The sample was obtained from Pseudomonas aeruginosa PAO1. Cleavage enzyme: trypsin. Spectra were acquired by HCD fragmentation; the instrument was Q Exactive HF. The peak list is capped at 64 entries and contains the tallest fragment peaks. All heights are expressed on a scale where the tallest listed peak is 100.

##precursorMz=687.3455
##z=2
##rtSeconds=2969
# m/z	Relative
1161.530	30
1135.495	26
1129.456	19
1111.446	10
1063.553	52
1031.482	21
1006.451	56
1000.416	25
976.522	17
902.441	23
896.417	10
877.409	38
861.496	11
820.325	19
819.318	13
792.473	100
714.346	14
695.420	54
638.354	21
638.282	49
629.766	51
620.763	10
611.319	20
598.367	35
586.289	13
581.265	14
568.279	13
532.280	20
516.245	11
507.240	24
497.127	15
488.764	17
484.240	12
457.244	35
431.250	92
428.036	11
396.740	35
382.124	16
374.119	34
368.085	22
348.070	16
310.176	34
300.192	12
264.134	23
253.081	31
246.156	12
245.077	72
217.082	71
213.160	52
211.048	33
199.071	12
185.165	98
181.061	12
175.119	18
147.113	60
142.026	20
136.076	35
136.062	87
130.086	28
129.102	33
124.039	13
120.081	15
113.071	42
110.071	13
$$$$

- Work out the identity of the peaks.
  y1: 175.119
y2: 246.156
y6: 598.367
y7: 695.420
y8: 792.473
y8²⁺: 396.740
y11: 1161.530
y11²⁺: 581.265
b2: 213.160
b3: 300.192
y9-H3PO4: 861.496
y9-H3PO4²⁺: 431.250
y10-H3PO4: 976.522
y10-H3PO4²⁺: 488.764
y11-H3PO4: 1063.553
y11-H3PO4²⁺: 532.280
b5-H3PO4: 484.240
a2: 185.165
parent-H3PO4²⁺: 638.354

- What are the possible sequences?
    VISDS[Phospho]PPPAAIAR, 0.99

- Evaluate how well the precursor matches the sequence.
  We calculate m/z 687.3449, so the error is +0.9 ppm.

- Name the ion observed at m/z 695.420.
  Ion: y7. m/z: 695.420. Corresponds to the last 7 residues (PPAAIAR), charge 1+.